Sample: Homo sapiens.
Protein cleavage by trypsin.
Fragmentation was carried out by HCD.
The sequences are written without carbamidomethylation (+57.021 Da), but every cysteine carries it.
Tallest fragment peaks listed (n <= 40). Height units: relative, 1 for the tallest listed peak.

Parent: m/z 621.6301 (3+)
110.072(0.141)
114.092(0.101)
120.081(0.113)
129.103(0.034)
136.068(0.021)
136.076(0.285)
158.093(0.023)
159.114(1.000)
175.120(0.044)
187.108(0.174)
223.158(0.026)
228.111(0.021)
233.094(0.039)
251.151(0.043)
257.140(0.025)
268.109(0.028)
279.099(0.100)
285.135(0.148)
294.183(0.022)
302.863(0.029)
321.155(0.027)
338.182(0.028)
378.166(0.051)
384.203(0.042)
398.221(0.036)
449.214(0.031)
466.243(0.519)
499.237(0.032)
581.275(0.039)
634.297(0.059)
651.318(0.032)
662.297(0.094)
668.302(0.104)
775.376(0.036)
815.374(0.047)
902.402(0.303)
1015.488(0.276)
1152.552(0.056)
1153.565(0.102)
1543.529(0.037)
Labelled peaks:
175.120  y1 +R
338.182  y2 +Y
466.243  y4 +GA
581.275  y5 +D
668.302  y6 +S
815.374  y7 +F
902.402  y8 +S
1015.488  y9 +L
1152.552  y10 +H
187.108  b2 +SV
158.093  y1-NH3
321.155  y2-NH3
449.214  y4-NH3
499.237  y9-H2O^2+
159.114  a2
223.158  int(HL-CO)
251.151  int(HL)
257.140  int(FH-CO)
279.099  int(YD)
285.135  int(FH)
378.166  int(VYD)
384.203  int(VFH)
398.221  int(FHL)
110.072  immonium H
120.081  immonium F
136.076  immonium Y
Suggested sequence: SVYDVFHLSFSDGAYR
Reliability: firm
Formula: C86H119N21O26
Calculated monoisotopic mass: 1861.8635 Da
Mass error: +2.7 ppm
Intensity explained: 85%
Backbone bonds with an ion: 10 of 15
Protein: Fascin-2 (FSCN2, O14926)
Protein's organism: Homo sapiens
Neutral mass: 1861.868 Da
Residues the ladder does not order: S1-V2, Y3-F6, G13-A14